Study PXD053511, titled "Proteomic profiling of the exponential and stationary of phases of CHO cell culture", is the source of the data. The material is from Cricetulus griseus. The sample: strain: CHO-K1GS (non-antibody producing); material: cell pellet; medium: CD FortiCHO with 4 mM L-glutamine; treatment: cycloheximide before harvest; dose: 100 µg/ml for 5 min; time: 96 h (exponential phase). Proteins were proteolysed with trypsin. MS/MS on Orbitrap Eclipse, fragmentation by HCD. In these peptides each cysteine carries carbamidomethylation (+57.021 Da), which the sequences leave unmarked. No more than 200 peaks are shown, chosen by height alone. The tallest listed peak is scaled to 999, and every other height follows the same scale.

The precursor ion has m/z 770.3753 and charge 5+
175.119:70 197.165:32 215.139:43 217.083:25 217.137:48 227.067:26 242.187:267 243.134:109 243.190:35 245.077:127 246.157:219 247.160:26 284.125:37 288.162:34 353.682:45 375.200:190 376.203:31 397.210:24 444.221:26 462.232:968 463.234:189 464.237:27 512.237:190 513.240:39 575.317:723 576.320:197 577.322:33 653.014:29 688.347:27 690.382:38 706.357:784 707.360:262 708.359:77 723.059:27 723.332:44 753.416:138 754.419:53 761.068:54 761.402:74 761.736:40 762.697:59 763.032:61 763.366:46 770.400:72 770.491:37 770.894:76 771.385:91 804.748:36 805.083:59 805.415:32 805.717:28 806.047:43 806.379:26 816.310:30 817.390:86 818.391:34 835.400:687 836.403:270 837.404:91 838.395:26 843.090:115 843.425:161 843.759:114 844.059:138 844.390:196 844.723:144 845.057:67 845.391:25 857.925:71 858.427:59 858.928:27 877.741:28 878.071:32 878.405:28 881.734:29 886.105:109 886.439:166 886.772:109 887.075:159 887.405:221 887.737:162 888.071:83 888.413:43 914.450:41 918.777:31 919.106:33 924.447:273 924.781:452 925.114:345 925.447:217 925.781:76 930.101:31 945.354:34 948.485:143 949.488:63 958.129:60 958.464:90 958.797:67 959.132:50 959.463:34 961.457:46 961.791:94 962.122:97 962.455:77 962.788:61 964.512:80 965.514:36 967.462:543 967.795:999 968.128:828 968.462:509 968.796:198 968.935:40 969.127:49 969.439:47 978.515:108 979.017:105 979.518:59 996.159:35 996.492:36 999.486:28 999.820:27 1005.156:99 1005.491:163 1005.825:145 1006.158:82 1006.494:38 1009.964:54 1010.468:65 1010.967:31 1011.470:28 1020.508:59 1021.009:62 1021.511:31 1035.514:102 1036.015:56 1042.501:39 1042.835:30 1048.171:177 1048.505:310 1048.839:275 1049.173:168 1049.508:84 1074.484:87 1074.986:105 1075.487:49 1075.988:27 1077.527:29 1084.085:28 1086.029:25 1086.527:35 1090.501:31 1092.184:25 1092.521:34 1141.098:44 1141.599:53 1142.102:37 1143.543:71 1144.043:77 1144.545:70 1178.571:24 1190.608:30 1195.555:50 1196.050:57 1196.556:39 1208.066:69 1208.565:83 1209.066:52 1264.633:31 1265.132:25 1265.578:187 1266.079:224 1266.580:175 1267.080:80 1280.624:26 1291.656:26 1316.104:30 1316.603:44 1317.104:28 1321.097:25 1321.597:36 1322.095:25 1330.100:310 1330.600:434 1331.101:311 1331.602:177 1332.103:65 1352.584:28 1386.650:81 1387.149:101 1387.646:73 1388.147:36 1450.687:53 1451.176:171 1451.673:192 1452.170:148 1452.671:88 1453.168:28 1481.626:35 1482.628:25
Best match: LKPGEIDPNPETKPARPDPIDMDEDELEMLSEAR, 99%
Modifications: none | Error: +2.8 ppm | Matched intensity: 61% | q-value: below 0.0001 | Precursor neutral mass: 3846.840 Da
Ion assignments: 967.80 [b26+++ M+1] | 462.23 [y4+] | 968.13 [b26+++ M+2] | 706.36 [y6+] | 575.32 [y5+] | 835.40 [y7+] | 967.46 [b26+++] | 968.46 [b26+++ M+3] | 924.78 [b25+++ M+1] | 925.11 [b25+++ M+2] | 1048.51 [b28+++ M+1] | 1048.84 [b28+++ M+2] | 924.45 [b25+++] | 836.40 [y7+ M+1] | 242.19 [b2+] | 707.36 [y6+ M+1] | 246.16 [y2+] | 925.45 [b25+++ M+3] | 576.32 [y5+ M+1] | 375.20 [y3+] | 512.24 [internal PGEID] | 463.23 [y4+ M+1] | 1048.17 [b28+++] | 1049.17 [b28+++ M+3] | 886.44 [b24+++ M+1] | 1005.49 [b27+++ M+1] | 843.43 [b23+++ M+1] | 1005.83 [b27+++ M+2] | 948.49 [y8+] | 753.42 [b7+] | 245.08 [internal DE] | 843.09 [b23+++] | 843.76 [b23+++ M+2] | 243.13 [internal EI] | 886.11 [b24+++] | 886.77 [b24+++ M+2] | 978.52 [b18++] | 979.02 [b18++ M+1] | 1005.16 [b27+++] | 837.40 [y7+ M+2] | 817.39 [y7-H2O+] | 1006.16 [b27+++ M+3] | 964.51 [b9+] | 708.36 [y6+ M+2] | 761.40 [b21+++ M+1] | 175.12 [y1+] | 949.49 [y8+ M+1] | 805.08 [b22+++ M+1] | 979.52 [b18++ M+2] | 761.07 [b21+++] | 1450.69 [b26++] | 754.42 [b7+ M+1] | 1141.60 [b21++ M+1] | 353.68 [y6++] | 1141.10 [b21++] | 215.14 [internal EI-CO] | 761.74 [b21+++ M+2] | 513.24 [internal PGEID M+1] | 1142.10 [b21++ M+2] | 284.13 [internal PGE] | 804.75 [b22+++] | 965.51 [b9+ M+1] | 243.19 [b2+ M+1] | 818.39 [y7-H2O+ M+1] | 288.16 [y5++] | 577.32 [y5+ M+2] | 805.42 [b22+++ M+2] | 376.20 [y3+ M+1] | 1190.61 [b11+] | 1077.53 [y9+] | 688.35 [y6-H2O+] | 464.24 [y4+ M+2] | 1291.66 [b12+] | 247.16 [y2+ M+1] | 444.22 [y4-H2O+] | 227.07 [internal DE-H2O] | 217.08 [internal SE] | 397.21 [internal PGEI]